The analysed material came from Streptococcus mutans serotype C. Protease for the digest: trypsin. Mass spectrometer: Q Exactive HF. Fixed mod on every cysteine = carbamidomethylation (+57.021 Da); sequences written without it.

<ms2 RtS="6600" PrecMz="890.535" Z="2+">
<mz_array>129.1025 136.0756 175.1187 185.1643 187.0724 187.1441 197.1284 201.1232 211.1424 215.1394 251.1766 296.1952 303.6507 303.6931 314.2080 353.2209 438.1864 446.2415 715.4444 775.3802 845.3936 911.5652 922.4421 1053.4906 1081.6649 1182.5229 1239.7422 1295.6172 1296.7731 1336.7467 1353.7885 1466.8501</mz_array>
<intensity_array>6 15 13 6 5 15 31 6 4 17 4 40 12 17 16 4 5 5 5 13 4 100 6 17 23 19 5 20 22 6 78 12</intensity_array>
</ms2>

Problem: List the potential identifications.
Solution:
- ITVIGGGTGIPVILNSLR [almost certain, 99%]

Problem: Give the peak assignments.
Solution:
175.1187: y1 +R
715.4444: y6
911.5652: y8 +PV
1081.6649: y10 +GI
1239.7422: y12 +GT
1296.7731: y13 +G
1353.7885: y14 +G
1466.8501: y15 +I
215.1394: b2 +IT
314.2080: b3 +V
1336.7467: y14-NH3
197.1284: b2-H2O
296.1952: b3-H2O
187.1441: a2
201.1232: internal TV
211.1424: internal IP

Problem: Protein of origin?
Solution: Putative gluconeogenesis factor (IGS65_001805, A0AAX1K403), residues 6 to 23.

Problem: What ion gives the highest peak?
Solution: The signal at m/z 911.5652 corresponds to y8, namely the last 8 residues (PVILNSLR), charge 1+.

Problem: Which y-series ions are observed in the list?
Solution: y1, y6, y8, y10, y12, y13, y14 and y15.